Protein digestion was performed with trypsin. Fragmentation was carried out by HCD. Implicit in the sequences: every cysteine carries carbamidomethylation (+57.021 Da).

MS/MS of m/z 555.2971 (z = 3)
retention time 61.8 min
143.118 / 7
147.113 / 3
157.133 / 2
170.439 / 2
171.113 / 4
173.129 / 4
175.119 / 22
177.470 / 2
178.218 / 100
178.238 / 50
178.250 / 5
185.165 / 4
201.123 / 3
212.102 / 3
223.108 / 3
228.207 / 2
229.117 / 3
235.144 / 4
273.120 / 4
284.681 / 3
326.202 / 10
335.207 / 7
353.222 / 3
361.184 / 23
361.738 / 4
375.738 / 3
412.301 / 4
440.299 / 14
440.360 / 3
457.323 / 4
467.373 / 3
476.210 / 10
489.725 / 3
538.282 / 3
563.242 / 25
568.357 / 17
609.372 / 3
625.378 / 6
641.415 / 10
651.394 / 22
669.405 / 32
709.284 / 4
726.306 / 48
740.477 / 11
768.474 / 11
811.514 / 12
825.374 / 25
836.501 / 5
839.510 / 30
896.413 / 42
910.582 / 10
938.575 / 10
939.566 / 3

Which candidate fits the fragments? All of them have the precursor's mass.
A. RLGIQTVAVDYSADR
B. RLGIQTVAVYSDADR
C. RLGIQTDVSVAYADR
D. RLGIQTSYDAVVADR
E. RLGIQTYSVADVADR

Candidate B. Matched b and y ion counts: 13 for A, 15 for B, 7 for C, 7 for D and 7 for E.

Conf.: firm
Annotation: 175.119 is y1, 361.184 is y3, 476.210 is y4, 563.242 is y5, 726.306 is y6, 825.374 is y7, 896.413 is y8, 440.299 is b4, 568.357 is b5, 284.681 is b5^2, 669.405 is b6, 335.207 is b6^2, 768.474 is b7, 839.510 is b8, 938.575 is b9, 273.120 is y2-NH3, 709.284 is y6-NH3, 651.394 is b6-H2O, 326.202 is b6-H2O^2, 375.738 is b7-H2O^2, 412.301 is a4, 641.415 is a6, 740.477 is a7, 811.514 is a8, 910.582 is a9, 143.118 is internal LG-CO, 171.113 is internal LG, 173.129 is internal TV-CO, 201.123 is internal TV